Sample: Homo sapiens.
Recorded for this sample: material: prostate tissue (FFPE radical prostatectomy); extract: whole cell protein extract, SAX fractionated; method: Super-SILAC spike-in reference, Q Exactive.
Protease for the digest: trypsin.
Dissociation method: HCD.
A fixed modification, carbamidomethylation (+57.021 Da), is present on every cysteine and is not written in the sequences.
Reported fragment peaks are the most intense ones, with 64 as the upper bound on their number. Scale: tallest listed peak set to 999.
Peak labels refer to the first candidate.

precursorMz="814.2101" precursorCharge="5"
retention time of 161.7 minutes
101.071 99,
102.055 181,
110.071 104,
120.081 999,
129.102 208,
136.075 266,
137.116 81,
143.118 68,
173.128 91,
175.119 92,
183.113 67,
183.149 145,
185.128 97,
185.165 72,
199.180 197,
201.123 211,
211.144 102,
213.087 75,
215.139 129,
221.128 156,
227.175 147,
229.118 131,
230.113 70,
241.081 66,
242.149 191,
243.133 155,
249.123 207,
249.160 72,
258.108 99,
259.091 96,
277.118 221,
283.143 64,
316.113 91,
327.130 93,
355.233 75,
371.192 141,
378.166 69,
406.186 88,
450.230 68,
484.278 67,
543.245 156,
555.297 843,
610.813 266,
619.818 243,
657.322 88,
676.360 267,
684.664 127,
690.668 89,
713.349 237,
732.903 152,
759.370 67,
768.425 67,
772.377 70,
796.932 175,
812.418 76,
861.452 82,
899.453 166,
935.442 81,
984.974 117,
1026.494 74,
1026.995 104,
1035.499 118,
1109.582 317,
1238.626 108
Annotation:
m/z 175.119: y1 +R
m/z 406.186: y3 +AC
m/z 543.245: y4 +H
m/z 713.349: y6 +GI
m/z 812.418: y7 +V
m/z 899.453: y8 +S
m/z 450.230: y8^2
m/z 1109.582: y10 +PL
m/z 555.297: y10^2
m/z 1238.626: y11 +E
m/z 619.818: y11^2
m/z 676.360: y12^2 +I
m/z 732.903: y13^2 +L
m/z 768.425: y14^2 +A
m/z 796.932: y15^2 +G
m/z 861.452: y16^2 +E
m/z 772.377: b12^2
m/z 935.442: b15^2 +PDN
m/z 984.974: b16^2 +V
m/z 1035.499: b17^2 +T
m/z 690.668: b17^3
m/z 610.813: y11-H2O^2
m/z 1026.494: b17-H2O^2
m/z 283.143: a2
m/z 173.128: internal-VT-CO
m/z 183.113: internal-VT-H2O
m/z 183.149: internal-LP-CO
m/z 185.128: internal-AL
m/z 199.180: internal-LI-CO
m/z 201.123: internal-VT
m/z 211.144: internal-LP
m/z 213.087: internal-PD
m/z 215.139: internal-IE-CO
m/z 221.128: internal-TF-CO
m/z 227.175: internal-LI
m/z 241.081: internal-EE-H2O
m/z 242.149: internal-GAL
m/z 243.133: internal-IE
m/z 249.123: internal-TF
m/z 258.108: internal-EGA
m/z 259.091: internal-EE
m/z 277.118: internal-FE
m/z 316.113: internal-EEG
m/z 327.130: internal-PDN
m/z 355.233: internal-GALI
m/z 371.192: internal-EGAL
m/z 378.166: internal-TFE
m/z 102.055: imm(E)
m/z 110.071: imm(H)
m/z 120.081: imm(F)
m/z 136.075: imm(Y)
m/z 1026.995: b17-H2O^2 M+1
Leading candidate: FYKHNAAFCYKLPDNVTFEEGALIEPLSVGIHACR
Confidence in the match: 0.99
Mods: only the fixed ones
Calculated monoisotopic mass: 4065.9870 Da
Precursor mass error: +6.7 ppm
Matched intensity: 88%
Backbone bonds with an ion: 17 of 34
Source protein: Sorbitol dehydrogenase (SORD, Q00796)
Position in protein: 132-166
Species: Homo sapiens
Neutral mass: 4066.014 Da